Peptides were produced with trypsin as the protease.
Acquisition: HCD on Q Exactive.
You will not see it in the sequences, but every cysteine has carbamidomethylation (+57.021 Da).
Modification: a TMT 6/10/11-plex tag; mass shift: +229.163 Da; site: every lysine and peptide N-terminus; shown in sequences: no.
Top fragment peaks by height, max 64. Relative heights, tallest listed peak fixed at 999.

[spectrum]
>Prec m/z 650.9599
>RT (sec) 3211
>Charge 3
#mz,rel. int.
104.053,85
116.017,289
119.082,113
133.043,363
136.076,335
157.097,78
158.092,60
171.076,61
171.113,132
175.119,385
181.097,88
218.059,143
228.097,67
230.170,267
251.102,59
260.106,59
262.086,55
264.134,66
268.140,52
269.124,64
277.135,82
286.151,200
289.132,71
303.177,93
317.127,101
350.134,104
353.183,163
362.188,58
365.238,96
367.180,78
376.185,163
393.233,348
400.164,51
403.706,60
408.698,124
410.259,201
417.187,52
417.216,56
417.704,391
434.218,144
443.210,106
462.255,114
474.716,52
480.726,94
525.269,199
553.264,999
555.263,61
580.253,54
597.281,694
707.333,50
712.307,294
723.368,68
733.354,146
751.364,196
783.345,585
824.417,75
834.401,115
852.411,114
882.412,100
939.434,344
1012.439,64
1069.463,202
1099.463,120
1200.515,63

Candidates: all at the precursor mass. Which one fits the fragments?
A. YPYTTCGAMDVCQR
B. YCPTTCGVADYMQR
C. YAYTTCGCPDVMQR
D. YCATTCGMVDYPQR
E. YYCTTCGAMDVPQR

YCPTTCGVADYMQR, labeled B. b and y ion matches: 3 for A, 16 for B, 4 for C, 4 for D and 4 for E.

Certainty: 99%
Interpreted peaks:
104.053 → M immonium
133.043 → C(cam) immonium
136.076 → Y immonium
157.097 → internal-GV
158.092 → y1-17
171.113 → internal-VA
175.119 → y1
218.059 → internal-CG
230.170 → cleaved tag
260.106 → internal-MQ
262.086 → internal-TC
286.151 → y2-17
303.177 → y2
317.127 → internal-CGV
350.134 → internal-ADY
365.238 → a1
393.233 → b1
417.187 → y3-17
434.218 → y3
525.269 → a2
553.264 → b2
580.253 → y4-17
597.281 → y4
712.307 → y5
723.368 → a4
733.354 → b4-18
751.364 → b4
783.345 → y6
824.417 → a5
834.401 → b5-18
852.411 → b5
882.412 → y7
939.434 → y8
1012.439 → b6
1069.463 → b7
1099.463 → y9
1200.515 → y10